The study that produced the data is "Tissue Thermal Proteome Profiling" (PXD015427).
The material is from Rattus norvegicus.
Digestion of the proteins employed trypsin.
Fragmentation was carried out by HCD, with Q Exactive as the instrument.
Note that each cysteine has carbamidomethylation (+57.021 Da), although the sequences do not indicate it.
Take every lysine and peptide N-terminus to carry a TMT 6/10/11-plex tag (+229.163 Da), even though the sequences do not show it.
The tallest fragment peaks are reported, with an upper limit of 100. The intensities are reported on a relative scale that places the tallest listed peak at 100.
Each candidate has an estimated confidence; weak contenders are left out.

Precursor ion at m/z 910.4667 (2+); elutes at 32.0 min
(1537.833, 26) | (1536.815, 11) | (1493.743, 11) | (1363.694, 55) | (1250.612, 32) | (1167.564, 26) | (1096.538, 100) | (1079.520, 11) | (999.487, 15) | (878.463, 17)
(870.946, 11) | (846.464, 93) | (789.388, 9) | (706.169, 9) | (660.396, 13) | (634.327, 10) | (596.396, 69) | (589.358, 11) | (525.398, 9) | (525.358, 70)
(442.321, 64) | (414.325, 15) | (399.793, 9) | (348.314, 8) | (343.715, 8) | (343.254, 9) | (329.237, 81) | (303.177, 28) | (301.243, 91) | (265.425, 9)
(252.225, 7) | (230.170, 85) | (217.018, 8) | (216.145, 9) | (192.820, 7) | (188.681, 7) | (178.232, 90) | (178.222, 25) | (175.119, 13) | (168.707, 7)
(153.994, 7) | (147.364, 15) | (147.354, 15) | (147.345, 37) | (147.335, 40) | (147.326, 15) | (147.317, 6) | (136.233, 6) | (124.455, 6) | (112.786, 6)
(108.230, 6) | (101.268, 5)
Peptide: VLM[Oxidation]APPSM[Oxidation]VSNEQR (good, 90%)
PTMs: oxidation on M3 and oxidation on M8
Formula: C73[13C]4H131N20[15N]O25S2
Monoisotopic mass: 1818.9171 Da
Precursor mass error: +1.0 ppm
Bond coverage: 6 of 13
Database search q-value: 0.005
Protein match: Exportin-4 (Xpo4, A6KHC6)
Observed mass: 1818.919 Da
Order not fixed by the main ion series: P5-E12
Assignments: y1 = 175.119, y2 = 303.177, b1 = 329.237, b2 = 442.321, b3 = 589.358, b4 = 660.396, y9-CH4SO = 999.487, y10-CH4SO = 1096.538, b3-CH4SO = 525.358, b4-CH4SO = 596.396, a1 = 301.243, a2 = 414.325, prec-CH4SO^2 = 878.463, cleaved tag = 230.170